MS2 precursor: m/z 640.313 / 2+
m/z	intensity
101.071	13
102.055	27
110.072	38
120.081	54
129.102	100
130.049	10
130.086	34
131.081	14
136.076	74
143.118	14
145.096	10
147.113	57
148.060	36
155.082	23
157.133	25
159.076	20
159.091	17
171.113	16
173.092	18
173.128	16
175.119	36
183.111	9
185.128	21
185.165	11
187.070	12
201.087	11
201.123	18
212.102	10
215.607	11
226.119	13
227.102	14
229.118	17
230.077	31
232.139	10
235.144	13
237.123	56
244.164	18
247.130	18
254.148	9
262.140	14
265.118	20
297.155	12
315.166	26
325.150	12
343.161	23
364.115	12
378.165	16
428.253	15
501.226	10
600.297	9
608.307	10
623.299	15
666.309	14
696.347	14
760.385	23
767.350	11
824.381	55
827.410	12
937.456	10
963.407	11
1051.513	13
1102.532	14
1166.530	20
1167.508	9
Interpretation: LN[+0.9840]GGLGTSM[+15.9949]GLDK [0.99]
Modifications: deamidation on N2 and oxidation on M9 | Chemical formula: C52H90N14O21S | Calculated mass: 1278.6126 Da | Intensity explained: 36% | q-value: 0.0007 | Protein match: Uncharacterized protein (Esi_0430_0005, D8LN90) | Protein positions: 85-97 | Taxon: Ectocarpus siliculosus | Precursor neutral mass: 1278.611 Da
Fragment assignments: 129.10 (y1-H2O), 130.09 (y1-NH3), 147.11 (y1), 201.12 (a2), 229.12 (b2), 230.08 (int(N[+0.9840]GG)), 262.14 (y2), 315.17 (a4), 325.15 (b4-H2O), 343.16 (b4), 666.31 (y6), 760.39 (y8-CH4SO), 767.35 (y7), 824.38 (y8), 937.46 (y9), 1051.51 (y11), 1102.53 (y12-CH4SO), 1166.53 (y12)

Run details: Material from Ectocarpus siliculosus was analysed. Sample details: strain: Ec32; material: histones from isolated nuclei; extract: acid-extracted histones, SDS-PAGE gel band, protease digest. Protein digestion was performed with trypsin. Instrument = Q Exactive HF-X; fragmentation = HCD.